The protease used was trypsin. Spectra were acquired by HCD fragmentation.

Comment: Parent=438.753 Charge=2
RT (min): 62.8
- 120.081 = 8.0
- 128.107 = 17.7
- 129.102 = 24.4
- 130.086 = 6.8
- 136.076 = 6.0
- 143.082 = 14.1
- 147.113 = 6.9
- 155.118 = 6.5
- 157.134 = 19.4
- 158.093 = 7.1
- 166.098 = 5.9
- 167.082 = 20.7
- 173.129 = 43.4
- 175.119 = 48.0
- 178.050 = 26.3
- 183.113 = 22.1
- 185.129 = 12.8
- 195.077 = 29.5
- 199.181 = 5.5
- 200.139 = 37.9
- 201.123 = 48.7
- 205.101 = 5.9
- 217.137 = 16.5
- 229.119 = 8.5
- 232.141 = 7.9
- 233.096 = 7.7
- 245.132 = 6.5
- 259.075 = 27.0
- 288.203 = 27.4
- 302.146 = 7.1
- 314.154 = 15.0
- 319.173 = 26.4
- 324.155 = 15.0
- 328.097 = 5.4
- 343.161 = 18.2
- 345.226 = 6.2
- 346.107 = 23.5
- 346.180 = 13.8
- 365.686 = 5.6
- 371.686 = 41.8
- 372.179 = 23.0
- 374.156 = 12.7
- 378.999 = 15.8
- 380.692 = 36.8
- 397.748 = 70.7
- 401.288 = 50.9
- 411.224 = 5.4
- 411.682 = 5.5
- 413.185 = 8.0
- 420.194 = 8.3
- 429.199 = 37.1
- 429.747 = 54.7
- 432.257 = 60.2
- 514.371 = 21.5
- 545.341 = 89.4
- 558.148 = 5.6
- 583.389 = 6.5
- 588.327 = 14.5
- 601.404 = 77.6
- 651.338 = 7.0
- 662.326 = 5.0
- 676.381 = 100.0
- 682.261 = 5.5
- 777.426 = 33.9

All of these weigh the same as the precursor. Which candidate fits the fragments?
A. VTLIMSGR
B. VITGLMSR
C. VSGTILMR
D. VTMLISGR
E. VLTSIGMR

Option D: VTMLISGR. Per candidate, the matched b and y ions number 6 for A, 2 for B, 2 for C, 8 for D and 2 for E.

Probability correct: 0.99
Marked peaks: y1 at 175.119 | y2 at 232.141 | y3 at 319.173 | y4 at 432.257 | y5 at 545.341 | y6 at 676.381 | y7 at 777.426 | b2 at 201.123 | y1-NH3 at 158.093 | y3-NH3 at 302.146 | b2-H2O at 183.113 | b3-H2O at 314.154 | a2 at 173.129 | parent-H2O 2+ at 429.747 | internal TML at 346.180